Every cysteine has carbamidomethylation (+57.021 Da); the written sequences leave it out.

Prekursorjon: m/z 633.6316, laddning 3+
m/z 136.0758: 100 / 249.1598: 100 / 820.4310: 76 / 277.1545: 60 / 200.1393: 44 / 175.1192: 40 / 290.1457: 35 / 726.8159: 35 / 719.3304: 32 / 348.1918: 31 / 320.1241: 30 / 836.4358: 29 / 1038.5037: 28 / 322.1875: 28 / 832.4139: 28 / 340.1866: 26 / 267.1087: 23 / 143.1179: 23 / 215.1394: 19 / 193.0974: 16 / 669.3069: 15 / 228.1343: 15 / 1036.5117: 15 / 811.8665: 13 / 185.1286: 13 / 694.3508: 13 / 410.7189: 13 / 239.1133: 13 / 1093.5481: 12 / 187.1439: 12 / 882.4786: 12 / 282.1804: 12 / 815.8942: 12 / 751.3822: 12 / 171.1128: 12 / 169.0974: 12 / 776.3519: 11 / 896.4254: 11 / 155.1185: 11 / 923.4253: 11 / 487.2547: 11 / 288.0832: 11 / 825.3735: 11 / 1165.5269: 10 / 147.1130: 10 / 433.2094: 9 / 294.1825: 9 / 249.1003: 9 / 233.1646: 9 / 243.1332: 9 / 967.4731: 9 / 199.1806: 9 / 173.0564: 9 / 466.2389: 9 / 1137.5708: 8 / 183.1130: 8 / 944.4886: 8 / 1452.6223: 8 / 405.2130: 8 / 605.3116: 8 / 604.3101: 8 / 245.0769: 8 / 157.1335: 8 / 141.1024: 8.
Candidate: YLAVN(deam)GDESEPGTFKDR, probability 99%
Elemental formula: C82H123N21O31
Calculated mass: 1897.8694 Da
Mass error: +1.9 ppm
Explained intensity: 51%
Protein match: NADH-quinone oxidoreductase subunit F (MXAN_1085, Q1DDC8)
Residues: 82-98
Protein's organism: Myxococcus xanthus
Residues whose order the peaks leave open: Y1-L2, G6-E8, S9-E10, P11-K15
Peak assignments:
m/z 175.1192: y1+
m/z 290.1457: y2+
m/z 820.4310: y7+
m/z 410.7189: y7++
m/z 1036.5117: y9+
m/z 669.3069: y12++
m/z 1452.6223: y13+
m/z 726.8159: y13++
m/z 776.3519: y14++
m/z 811.8665: y15++
m/z 277.1545: b2+
m/z 348.1918: b3+
m/z 466.2389: y8-H2O++
m/z 249.1598: a2+
m/z 143.1179: int. AV-CO
m/z 157.1335: int. LA-CO
m/z 171.1128: int. AV
m/z 173.0564: int. N(deam)G
m/z 185.1286: int. LA
m/z 245.0769: int. DE
m/z 288.0832: int. N(deam)GD
m/z 136.0758: immonium Y

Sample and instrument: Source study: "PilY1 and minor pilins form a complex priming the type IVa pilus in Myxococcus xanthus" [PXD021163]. Origin (species): Myxococcus xanthus DK 1622. Recorded for this sample: strain: DK1622 derivative. Enzyme: trypsin. The peptides were measured on Q Exactive.